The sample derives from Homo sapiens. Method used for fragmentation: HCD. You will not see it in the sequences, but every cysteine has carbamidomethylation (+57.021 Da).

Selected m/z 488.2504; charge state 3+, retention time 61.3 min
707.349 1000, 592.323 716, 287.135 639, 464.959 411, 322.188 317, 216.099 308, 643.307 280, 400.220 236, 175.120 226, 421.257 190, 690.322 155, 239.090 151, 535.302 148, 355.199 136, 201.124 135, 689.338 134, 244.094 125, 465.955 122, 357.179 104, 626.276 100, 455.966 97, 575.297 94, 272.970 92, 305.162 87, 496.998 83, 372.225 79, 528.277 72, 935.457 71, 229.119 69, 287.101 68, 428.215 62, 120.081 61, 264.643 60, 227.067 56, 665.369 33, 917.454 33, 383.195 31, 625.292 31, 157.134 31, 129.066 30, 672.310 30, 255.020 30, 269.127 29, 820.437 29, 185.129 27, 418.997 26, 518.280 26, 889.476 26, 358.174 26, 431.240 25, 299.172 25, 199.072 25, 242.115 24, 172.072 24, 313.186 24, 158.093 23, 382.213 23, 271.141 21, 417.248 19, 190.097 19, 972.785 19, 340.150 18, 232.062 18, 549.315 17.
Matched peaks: y(1) at 175.120, y(2) at 322.188, y(3) at 421.257, y(4) at 535.302, y(5) at 592.323, y(6) at 707.349, y(7) at 820.437, y(8) at 935.457, b(2) at 216.099, b(3) at 287.135, b(4) at 400.220, b(5) at 528.277, b(6) at 643.307, y(1)-NH3 at 158.093, y(2)-NH3 at 305.162, y(5)-NH3 at 575.297, y(6)-H2O at 689.338, y(6)-NH3 at 690.322, y(8)-H2O at 917.454, b(2)-NH3 at 199.072, b(3)-H2O at 269.127, b(4)-H2O at 382.213, b(4)-NH3 at 383.195, b(6)-H2O at 625.292, b(6)-NH3 at 626.276, a(4) at 372.225, int(AL-CO) at 157.134, int(GN) at 172.072, int(AL) at 185.129, int(DL-CO) at 201.124, int(DL) at 229.119, int(QD) at 244.094, int(GNV) at 271.141, int(DGN) at 287.101, int(NAL) at 299.172, int(ALQ) at 313.186, int(LQD) at 357.179, int(ALQD) at 428.215, Imm-F at 120.081
Proposed sequence: TNALQDLDGNVFR (confidence 0.99)
Calculated monoisotopic mass: 1461.7212 Da; Intensity explained: 79%; Bond coverage: 11 of 12; From protein: Leucine-rich repeat-containing protein 15 (LRRC15, Q8TF66); Residues: 350-362; Organism: Homo sapiens